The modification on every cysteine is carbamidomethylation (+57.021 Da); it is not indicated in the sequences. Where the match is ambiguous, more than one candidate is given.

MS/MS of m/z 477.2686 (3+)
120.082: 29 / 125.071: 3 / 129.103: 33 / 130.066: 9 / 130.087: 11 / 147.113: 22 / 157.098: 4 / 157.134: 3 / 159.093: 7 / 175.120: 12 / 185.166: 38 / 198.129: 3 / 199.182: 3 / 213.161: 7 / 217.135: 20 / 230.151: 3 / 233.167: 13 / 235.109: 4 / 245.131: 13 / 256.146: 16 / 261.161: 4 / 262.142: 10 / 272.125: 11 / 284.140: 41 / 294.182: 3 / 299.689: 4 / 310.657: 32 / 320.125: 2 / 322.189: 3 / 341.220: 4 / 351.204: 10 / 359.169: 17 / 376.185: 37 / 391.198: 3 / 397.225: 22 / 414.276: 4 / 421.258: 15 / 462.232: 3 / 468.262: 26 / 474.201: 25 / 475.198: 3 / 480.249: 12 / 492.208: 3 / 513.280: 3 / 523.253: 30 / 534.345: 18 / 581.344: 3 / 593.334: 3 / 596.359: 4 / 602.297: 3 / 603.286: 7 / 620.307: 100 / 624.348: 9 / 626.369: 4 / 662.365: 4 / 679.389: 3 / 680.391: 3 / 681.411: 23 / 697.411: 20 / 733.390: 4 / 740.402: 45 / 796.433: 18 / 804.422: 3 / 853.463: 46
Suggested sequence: TKPWLALPFNDK
Estimated probability: 99%
Close rivals: none
Modifications: none; Molecular formula: C69H104N16O17; Calculated monoisotopic mass: 1428.7765 Da; Explained intensity: 49%; Bonds covered: 9 of 11; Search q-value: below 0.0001; Neutral mass: 1428.784 Da; Stretches of unproven order: T1-K2, P3-W4
Ion assignments:
120.082: 29 [imm(F)] / 125.071: 3 [unassigned] / 129.103: 33 [y1-H2O] / 130.066: 9 [unassigned] / 130.087: 11 [y1-NH3] / 147.113: 22 [y1] / 157.098: 4 [unassigned] / 157.134: 3 [unassigned] / 159.093: 7 [imm(W)] / 175.120: 12 [unassigned] / 185.166: 38 [unassigned] / 198.129: 3 [unassigned] / 199.182: 3 [unassigned] / 213.161: 7 [unassigned] / 217.135: 20 [unassigned] / 230.151: 3 [b2] / 233.167: 13 [unassigned] / 235.109: 4 [unassigned] / 245.131: 13 [unassigned] / 256.146: 16 [unassigned] / 261.161: 4 [unassigned] / 262.142: 10 [y2] / 272.125: 11 [unassigned] / 284.140: 41 [unassigned] / 294.182: 3 [unassigned] / 299.689: 4 [unassigned] / 310.657: 32 [y5++] / 320.125: 2 [unassigned] / 322.189: 3 [unassigned] / 341.220: 4 [unassigned] / 351.204: 10 [unassigned] / 359.169: 17 [unassigned] / 376.185: 37 [y3] / 391.198: 3 [unassigned] / 397.225: 22 [int. PWL] / 414.276: 4 [unassigned] / 421.258: 15 [unassigned] / 462.232: 3 [unassigned] / 468.262: 26 [int. PWLA] / 474.201: 25 [int. PFND] / 475.198: 3 [unassigned] / 480.249: 12 [unassigned] / 492.208: 3 [unassigned] / 513.280: 3 [b4] / 523.253: 30 [y4] / 534.345: 18 [unassigned] / 581.344: 3 [int. PWLAL] / 593.334: 3 [unassigned] / 596.359: 4 [unassigned] / 602.297: 3 [y5-H2O] / 603.286: 7 [y5-NH3] / 620.307: 100 [y5] / 624.348: 9 [unassigned] / 626.369: 4 [b5] / 662.365: 4 [unassigned] / 679.389: 3 [b6-H2O] / 680.391: 3 [unassigned] / 681.411: 23 [unassigned] / 697.411: 20 [b6] / 733.390: 4 [y6] / 740.402: 45 [unassigned] / 796.433: 18 [unassigned] / 804.422: 3 [y7] / 853.463: 46 [unassigned]

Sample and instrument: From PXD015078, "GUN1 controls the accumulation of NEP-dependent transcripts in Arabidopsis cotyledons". Biological source: Arabidopsis thaliana. Sample details: strain: Col-0; genotype: wild type; material: seedlings (cotyledons); treatment: lincomycin; time: 6 days after sowing; extract: soluble protein fraction. Protease: trypsin. Which instrument? Q Exactive.